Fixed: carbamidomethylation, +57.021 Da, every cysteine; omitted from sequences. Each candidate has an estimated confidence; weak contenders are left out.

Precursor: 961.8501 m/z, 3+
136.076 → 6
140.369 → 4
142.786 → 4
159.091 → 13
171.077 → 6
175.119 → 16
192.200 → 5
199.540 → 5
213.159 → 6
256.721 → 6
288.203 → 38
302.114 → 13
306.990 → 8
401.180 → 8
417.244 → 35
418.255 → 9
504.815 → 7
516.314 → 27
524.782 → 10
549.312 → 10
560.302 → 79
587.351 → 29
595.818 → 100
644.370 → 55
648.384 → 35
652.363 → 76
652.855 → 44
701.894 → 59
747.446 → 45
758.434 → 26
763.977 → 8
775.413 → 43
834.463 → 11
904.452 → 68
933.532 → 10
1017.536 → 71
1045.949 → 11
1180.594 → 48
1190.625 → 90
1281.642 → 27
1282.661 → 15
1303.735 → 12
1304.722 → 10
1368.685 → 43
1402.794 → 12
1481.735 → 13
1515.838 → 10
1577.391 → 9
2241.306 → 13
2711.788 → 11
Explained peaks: {"136.076": "Y immonium", "159.091": "W immonium", "175.119": "y1", "213.159": "int IV", "288.203": "y2", "302.114": "int WD", "401.180": "int VWD", "417.244": "y3", "516.314": "y4", "524.782": "b10(2+)", "549.312": "b6", "560.302": "b11(2+)", "587.351": "y5", "595.818": "b12(2+)", "644.370": "y6", "648.384": "b7", "652.363": "b13(2+)", "701.894": "b14(2+)", "747.446": "b8", "758.434": "b15(2+)", "775.413": "y7", "904.452": "y8", "933.532": "b9", "1017.536": "y9", "1180.594": "y10", "1190.625": "b12", "1281.642": "y11", "1303.735": "b13", "1368.685": "y12", "1402.794": "b14"}
ID: HLGVAAVVWDAAIVLSTYLEMGAVELR
Conf.: 99%
PTMs: none; Elemental formula: C132H211N33O37S; Error: -2.8 ppm; Share of listed intensity explained: 84%; Cleavages seen: 21 of 26; Protein match: Protein N-lysine methyltransferase METTL21A (METTL21A, Q8WXB1); Protein positions: 39-65; Order not shown by the fragments: H1-A6

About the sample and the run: Sample: Homo sapiens. The digest was prepared with trypsin. These are HCD spectra.